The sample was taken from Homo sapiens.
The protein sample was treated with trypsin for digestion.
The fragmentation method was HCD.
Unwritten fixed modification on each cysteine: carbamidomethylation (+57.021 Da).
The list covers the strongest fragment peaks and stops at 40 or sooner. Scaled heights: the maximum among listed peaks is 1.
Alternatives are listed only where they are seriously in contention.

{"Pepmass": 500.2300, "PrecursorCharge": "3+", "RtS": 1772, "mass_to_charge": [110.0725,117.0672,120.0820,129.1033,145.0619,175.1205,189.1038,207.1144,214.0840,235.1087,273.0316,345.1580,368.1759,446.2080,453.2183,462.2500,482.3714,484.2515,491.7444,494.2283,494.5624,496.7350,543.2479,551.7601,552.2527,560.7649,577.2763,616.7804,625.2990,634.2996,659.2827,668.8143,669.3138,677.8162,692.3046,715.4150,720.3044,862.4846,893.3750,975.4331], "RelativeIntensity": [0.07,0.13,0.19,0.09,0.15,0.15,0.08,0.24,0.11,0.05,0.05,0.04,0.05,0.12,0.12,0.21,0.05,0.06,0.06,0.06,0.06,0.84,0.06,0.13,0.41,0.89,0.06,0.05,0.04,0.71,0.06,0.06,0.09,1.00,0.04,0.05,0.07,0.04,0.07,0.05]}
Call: GSSFQSGRDDTWR (firm, 99%)
Molecular formula: C62H91N21O23
Theoretical neutral mass: 1497.6597 Da
Share of listed intensity explained: 84%
Cleavages seen: 9 of 12
Neutral mass: 1497.668 Da
Matched peaks: 677.8162 y11++, 560.7649 y9++, 496.7350 y8++, 634.2996 y10++, 552.2527 y9-NH3++, 207.1144 int SF-CO, 462.2500 y3, 120.0820 immonium F, 175.1205 y1, 145.0619 b2, 551.7601 y9-H2O++, 117.0672 a2, 453.2183 y7++, 214.0840 b3-H2O, 669.3138 y11-H2O++ isotope, 577.2763 y4, 668.8143 y11-H2O++, 494.5624 precursor-H2O+++ isotope, 494.2283 precursor-H2O+++, 235.1087 int SF, 975.4331 y8-NH3, 692.3046 y5, 625.2990 y10-H2O++